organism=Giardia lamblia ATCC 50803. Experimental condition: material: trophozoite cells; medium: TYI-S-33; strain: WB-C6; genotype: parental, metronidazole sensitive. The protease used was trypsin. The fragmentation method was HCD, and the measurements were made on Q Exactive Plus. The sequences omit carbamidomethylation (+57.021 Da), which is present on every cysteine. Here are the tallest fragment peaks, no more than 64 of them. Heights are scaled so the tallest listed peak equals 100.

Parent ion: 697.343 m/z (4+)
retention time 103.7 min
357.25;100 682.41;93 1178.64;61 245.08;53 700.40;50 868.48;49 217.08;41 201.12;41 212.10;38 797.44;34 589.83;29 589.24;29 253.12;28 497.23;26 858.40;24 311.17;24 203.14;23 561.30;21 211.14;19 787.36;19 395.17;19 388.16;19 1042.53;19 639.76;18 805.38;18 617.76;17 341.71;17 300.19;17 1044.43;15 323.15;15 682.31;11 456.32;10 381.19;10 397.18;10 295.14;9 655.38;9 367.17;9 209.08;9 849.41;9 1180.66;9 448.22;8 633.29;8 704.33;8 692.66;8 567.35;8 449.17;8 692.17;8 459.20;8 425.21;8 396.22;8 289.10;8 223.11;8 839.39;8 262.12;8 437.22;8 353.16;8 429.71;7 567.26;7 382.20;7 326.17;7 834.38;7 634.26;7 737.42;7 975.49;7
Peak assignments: 211.14 int(PL), 212.10 int(PN), 217.08 a2, 245.08 b2, 262.12 int(GGF), 311.17 int(PNV), 326.17 int(PEV), 341.71 y6++, 357.25 y3, 449.17 b4, 456.32 y4, 497.23 int(PNVAD), 567.35 y5-H2O, 589.83 y11++, 633.29 b6, 682.41 y6, 704.33 b7, 787.36 b8-H2O, 797.44 y7, 805.38 b8, 858.40 b9-H2O, 868.48 y8, 975.49 b10, 1178.64 y11
Sequence: DEFGLAATAVGDEGGFAPNVADPEVPLK - 90%
Modified residues: none; Elemental formula: C124H188N30O43; Intensity explained: 57%; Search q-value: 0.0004; Protein: phosphopyruvate hydratase (GL50803_0011118, E2RTS6); Position in protein: 210-237; Organism: Giardia intestinalis; Measured neutral mass: 2785.343 Da